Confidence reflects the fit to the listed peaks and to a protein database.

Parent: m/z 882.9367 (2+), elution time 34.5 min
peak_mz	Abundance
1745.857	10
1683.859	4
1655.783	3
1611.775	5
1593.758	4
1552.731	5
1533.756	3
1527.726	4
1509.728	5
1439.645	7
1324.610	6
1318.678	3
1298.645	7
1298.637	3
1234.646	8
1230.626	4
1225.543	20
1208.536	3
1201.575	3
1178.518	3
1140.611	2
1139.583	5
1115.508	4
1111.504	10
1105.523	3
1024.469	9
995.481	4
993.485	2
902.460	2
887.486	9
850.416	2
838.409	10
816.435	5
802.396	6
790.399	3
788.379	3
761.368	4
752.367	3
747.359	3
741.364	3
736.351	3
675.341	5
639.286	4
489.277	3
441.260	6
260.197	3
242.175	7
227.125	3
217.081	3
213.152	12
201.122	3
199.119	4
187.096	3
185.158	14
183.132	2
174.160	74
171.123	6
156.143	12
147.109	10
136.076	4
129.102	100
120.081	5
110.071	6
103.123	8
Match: VILDVNSGEYGESLNR
ID confidence: 99%
Monoisotopic mass: 1763.8690 Da
Error: -5.7 ppm
Explained intensity: 16%
Bond coverage: 9 of 15
Cleavage: one end was not made by the enzyme
Residues whose order the peaks leave open: V1-I2, G8-E9, G11-E12, S13-R16
Peak identities: 136.076 [imm. Y] | 489.277 [y4] | 675.341 [y6] | 838.409 [y7] | 1024.469 [y9] | 1111.504 [y10] | 1225.543 [y11] | 1324.610 [y12] | 1439.645 [y13] | 1552.731 [y14]

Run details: Digested with trypsin.